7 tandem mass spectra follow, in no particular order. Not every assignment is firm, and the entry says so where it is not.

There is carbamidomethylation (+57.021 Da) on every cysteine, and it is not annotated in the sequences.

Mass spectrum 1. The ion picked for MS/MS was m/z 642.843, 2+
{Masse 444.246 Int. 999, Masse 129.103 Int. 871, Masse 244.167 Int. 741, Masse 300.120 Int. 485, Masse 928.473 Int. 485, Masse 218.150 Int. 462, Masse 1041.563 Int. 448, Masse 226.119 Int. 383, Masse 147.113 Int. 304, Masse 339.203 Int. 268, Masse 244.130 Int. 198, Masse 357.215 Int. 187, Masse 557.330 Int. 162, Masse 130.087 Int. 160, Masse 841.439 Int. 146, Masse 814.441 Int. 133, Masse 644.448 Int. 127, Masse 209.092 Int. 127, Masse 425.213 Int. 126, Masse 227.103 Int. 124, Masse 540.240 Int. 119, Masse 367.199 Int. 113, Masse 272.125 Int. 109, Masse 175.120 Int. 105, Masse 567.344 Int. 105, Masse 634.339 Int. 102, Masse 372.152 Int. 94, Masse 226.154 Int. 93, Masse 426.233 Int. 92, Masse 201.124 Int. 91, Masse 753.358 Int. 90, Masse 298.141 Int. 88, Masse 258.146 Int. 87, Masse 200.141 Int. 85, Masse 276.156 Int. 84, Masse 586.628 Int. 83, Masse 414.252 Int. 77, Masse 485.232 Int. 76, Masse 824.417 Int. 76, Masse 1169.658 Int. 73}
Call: QPRSNNVDRAK, 35% or PQRPATAMVGEK, 15% or none of these, 50%
The fragments do not clearly separate these candidates.
Peak labels (best match): 129.10 y1-H2O, 130.09 y1-NH3, 147.11 y1, 200.14 y2-H2O, 201.12 y2-NH3, 209.09 b2-NH3, 218.15 y2, 226.12 b2, 634.34 p-NH3^2+, 1041.56 y9-H2O

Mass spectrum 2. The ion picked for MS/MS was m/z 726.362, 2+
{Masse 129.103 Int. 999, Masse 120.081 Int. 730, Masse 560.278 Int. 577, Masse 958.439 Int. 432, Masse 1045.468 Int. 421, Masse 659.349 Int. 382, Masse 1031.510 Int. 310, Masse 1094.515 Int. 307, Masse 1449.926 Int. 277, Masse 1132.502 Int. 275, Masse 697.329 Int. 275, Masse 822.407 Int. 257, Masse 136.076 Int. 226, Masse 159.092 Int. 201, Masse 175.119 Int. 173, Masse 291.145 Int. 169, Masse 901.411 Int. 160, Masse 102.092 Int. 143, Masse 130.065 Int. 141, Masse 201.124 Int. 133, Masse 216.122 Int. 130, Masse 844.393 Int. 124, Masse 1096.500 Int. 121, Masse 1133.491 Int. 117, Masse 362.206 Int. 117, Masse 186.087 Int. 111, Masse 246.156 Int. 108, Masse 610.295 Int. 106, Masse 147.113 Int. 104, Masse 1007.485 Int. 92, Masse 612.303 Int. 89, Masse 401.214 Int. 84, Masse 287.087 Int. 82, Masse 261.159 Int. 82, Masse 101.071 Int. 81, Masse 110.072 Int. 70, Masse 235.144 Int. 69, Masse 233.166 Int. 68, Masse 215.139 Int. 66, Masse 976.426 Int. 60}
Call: no reliable match

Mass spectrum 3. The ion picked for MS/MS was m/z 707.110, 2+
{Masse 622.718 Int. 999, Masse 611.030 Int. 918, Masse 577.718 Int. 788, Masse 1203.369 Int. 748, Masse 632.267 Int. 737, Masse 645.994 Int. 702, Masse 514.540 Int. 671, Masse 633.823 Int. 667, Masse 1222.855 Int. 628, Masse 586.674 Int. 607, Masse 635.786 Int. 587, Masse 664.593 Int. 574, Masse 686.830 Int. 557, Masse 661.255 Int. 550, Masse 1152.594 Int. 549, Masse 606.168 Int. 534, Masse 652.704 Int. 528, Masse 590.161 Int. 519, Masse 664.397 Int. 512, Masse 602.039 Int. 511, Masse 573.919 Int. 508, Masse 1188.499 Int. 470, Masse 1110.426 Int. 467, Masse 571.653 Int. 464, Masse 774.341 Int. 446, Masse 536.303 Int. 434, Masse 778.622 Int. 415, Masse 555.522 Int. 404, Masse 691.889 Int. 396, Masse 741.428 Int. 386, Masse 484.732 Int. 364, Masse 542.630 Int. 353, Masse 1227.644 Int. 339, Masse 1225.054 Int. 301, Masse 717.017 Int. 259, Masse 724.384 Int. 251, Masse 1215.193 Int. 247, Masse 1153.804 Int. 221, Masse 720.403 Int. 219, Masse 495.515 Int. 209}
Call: not identified

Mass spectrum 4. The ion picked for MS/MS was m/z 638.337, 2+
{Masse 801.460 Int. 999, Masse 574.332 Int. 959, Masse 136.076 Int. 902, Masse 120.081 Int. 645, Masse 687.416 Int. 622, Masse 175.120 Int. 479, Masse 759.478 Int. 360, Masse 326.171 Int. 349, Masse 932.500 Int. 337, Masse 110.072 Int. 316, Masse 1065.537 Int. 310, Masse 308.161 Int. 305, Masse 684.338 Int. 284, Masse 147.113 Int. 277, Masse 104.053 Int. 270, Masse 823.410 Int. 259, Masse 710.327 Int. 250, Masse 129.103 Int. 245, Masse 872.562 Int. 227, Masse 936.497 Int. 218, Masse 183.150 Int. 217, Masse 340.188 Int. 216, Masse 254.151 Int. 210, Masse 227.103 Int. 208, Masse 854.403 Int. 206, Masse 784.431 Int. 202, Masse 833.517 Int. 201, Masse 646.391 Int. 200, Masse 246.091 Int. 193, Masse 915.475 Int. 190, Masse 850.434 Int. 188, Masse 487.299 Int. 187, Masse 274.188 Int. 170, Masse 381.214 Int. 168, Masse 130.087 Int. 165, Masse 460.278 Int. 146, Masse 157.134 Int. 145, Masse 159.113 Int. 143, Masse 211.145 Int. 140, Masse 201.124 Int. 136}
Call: ETIMNLSNVVR, 90%
Mods: none
Formula: C53H94N16O18S
Peak labels: 104.05 Imm-M, 175.12 y1, 201.12 LS internal, 246.09 MN internal, 274.19 y2, 326.17 b3-H2O, 487.30 y4, 574.33 y5, 684.34 b6-H2O, 687.42 y6, 784.43 y7-NH3, 801.46 y7, 915.48 y8-NH3, 932.50 y8

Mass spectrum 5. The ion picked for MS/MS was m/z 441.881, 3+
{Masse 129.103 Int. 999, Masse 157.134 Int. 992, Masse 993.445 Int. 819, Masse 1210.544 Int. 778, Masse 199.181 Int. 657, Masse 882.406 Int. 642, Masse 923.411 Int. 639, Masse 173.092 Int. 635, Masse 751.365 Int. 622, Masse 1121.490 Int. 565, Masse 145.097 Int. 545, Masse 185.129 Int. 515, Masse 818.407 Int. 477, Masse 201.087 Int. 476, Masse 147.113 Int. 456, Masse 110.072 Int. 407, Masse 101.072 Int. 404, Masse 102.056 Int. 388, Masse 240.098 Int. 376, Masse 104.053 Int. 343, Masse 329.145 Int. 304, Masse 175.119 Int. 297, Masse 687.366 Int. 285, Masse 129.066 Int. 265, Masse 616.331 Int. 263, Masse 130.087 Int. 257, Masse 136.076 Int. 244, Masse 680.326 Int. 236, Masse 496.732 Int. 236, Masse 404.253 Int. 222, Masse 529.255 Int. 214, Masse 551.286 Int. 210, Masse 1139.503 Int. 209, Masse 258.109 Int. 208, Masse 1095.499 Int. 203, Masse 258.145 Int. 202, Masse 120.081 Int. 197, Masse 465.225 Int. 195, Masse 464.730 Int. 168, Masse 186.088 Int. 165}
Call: LAEQMAEM(+15.99)KEK, 99%
Mods: oxidation on M8
Formula: C54H94N14O20S2
From protein: Microtubule-associated protein (Tb11.01.3805, Q382Y3)
Location: 83-93
Protein's organism: Trypanosoma brucei
Peak labels: 101.07 Imm-Q, 102.06 Imm-E, 104.05 Imm-M, 129.10 y1-H2O, 130.09 y1-NH3, 147.11 y1, 157.13 a2, 173.09 AE-CO internal, 185.13 b2, 201.09 AE internal, 240.10 EQ-H2O internal, 258.11 EQ internal, 258.15 y2-H2O, 329.15 AEQ internal, 404.25 y3, 496.73 y8-H2O^2+, 551.29 y4, 616.33 y5-CH4SO, 680.33 y5, 687.37 y6-CH4SO, 751.37 y6, 818.41 y7-CH4SO, 882.41 y7, 993.45 y8-NH3, 1121.49 y9-H2O, 1139.50 y9, 1210.54 y10

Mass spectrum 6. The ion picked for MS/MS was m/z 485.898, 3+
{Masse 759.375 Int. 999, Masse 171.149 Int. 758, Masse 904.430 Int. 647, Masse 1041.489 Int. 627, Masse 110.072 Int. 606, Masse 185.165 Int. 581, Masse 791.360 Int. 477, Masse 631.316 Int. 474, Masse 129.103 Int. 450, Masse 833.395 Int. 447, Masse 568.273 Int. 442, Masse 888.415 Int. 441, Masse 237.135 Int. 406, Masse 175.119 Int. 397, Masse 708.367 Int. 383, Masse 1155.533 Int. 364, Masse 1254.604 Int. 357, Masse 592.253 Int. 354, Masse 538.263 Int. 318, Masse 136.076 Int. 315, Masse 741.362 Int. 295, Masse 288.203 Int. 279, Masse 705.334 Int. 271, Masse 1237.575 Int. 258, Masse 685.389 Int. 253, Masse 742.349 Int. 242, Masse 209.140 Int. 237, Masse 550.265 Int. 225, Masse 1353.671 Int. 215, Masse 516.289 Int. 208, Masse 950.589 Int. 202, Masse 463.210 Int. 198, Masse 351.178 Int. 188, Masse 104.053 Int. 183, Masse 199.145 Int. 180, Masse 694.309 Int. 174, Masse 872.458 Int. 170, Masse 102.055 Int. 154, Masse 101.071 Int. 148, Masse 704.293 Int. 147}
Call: HVTTEPPTGMEEK, 90%
Mods: none
Formula: C61H98N16O23S
From protein: Phosphatase-like protein, putative (TB927.1.3200, Q4GYQ3)
Location: 205-217
Protein's organism: Trypanosoma brucei
Peak labels: 102.06 Imm-E, 104.05 Imm-M, 110.07 Imm-H, 129.10 y1-H2O, 209.14 a2, 237.14 b2, 550.27 b5-H2O, 568.27 b5, 694.31 y6, 791.36 y7, 888.42 y8

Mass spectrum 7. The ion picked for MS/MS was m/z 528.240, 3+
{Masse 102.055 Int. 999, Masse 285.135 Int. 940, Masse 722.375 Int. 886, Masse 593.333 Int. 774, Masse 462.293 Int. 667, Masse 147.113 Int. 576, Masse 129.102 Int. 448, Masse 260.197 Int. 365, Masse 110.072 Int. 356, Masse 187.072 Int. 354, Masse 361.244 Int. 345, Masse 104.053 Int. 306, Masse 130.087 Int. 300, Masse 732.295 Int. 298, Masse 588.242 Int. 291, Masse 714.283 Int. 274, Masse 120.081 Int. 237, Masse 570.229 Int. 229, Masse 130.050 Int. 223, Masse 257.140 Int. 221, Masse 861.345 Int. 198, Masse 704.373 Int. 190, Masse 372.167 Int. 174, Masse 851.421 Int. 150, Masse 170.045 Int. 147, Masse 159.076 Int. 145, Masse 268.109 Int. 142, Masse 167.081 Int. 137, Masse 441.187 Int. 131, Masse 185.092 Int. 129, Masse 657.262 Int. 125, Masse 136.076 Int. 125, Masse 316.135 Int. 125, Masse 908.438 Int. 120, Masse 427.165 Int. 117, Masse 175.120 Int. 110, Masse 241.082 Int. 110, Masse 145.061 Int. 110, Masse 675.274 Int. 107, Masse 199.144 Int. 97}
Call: FHSSESGEEMTTLK, 99%
Mods: none
Formula: C66H103N17O26S
From protein: Heat shock protein 83 (HSP83, P12861)
Location: 440-453
Protein's organism: Trypanosoma brucei
Peak labels: 102.06 Imm-E, 104.05 Imm-M, 110.07 Imm-H, 120.08 Imm-F, 129.10 y1-H2O, 130.09 y1-NH3, 145.06 SG internal, 147.11 y1, 159.08 GE-CO internal, 187.07 GE internal, 257.14 a2, 260.20 y2, 285.14 b2, 361.24 y3, 372.17 b3, 441.19 b4-H2O, 462.29 y4, 570.23 b5-H2O, 588.24 b5, 593.33 y5, 657.26 b6-H2O, 675.27 b6, 714.28 b7-H2O, 722.38 y6, 732.30 b7, 851.42 y7, 861.35 b8, 908.44 y8

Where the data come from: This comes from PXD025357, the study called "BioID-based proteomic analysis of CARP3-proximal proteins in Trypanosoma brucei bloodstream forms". Source organism: Trypanosoma brucei. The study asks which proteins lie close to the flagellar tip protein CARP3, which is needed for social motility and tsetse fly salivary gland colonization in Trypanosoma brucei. The proteins were cleaved with trypsin. For these measurements the instrument was Q Exactive. Fragment m/z values are singly charged equivalents where a charge could be assigned, and as recorded otherwise.